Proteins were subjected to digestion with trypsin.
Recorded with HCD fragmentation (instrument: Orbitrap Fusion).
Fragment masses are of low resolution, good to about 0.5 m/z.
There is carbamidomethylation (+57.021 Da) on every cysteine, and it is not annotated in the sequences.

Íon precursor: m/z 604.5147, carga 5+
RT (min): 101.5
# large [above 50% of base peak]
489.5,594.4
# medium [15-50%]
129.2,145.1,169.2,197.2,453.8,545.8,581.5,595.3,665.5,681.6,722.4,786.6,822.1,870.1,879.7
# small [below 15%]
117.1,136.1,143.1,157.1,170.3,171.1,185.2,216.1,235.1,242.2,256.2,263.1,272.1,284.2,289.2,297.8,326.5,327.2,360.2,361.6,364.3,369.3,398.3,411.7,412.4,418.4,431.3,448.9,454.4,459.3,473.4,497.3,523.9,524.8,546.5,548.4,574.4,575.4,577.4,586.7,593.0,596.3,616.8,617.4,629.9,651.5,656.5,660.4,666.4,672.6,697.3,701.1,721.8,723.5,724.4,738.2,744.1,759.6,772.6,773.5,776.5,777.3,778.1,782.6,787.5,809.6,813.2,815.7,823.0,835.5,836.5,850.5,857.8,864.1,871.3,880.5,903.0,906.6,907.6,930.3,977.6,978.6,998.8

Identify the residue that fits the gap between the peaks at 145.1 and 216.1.
Gap 71.0: alanine (A), residue mass 71.0.

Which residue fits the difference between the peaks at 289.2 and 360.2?
Peak-to-peak difference 71.0; matches alanine (A), residue mass 71.0.

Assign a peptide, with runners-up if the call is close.
SGAPVYVDYAHTPDAIEAAIAALKPHAGGR
Confidence: 99%
Competing matches: none found

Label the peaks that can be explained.
289.2 [y3]; 360.2 [y4]; 497.3 [y5]; 594.4 [y6]; 297.8 [y6²⁺]; 722.4 [y7]; 361.6 [y7²⁺]; 835.5 [y8]; 418.4 [y8²⁺]; 906.6 [y9]; 453.8 [y9²⁺]; 977.6 [y10]; 489.5 [y10²⁺]; 545.8 [y11²⁺]; 616.8 [y13²⁺]; 681.6 [y14²⁺]; 879.7 [y18²⁺]; 870.1 [y25³⁺]; 145.1 [b2]; 216.1 [b3]; 412.4 [b5]; 822.1 [y17-H2O²⁺]; 157.1 [y1-H2O or b4²⁺]; 136.1 [imm(Y)]; 595.3 [y6 13C]; 723.5 [y7 13C]; 836.5 [y8 13C]; 907.6 [y9 13C]; 978.6 [y10 13C]

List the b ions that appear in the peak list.
b2, b3 and b5.

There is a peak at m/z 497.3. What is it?
It is y5 at m/z 497.3: the last 5 residues (HAGGR), charge 1+.

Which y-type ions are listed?
y3, y4, y5, y6, y7, y8, y9, y10, y11, y13, y14, y18 and y25.

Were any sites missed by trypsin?
No missed sites.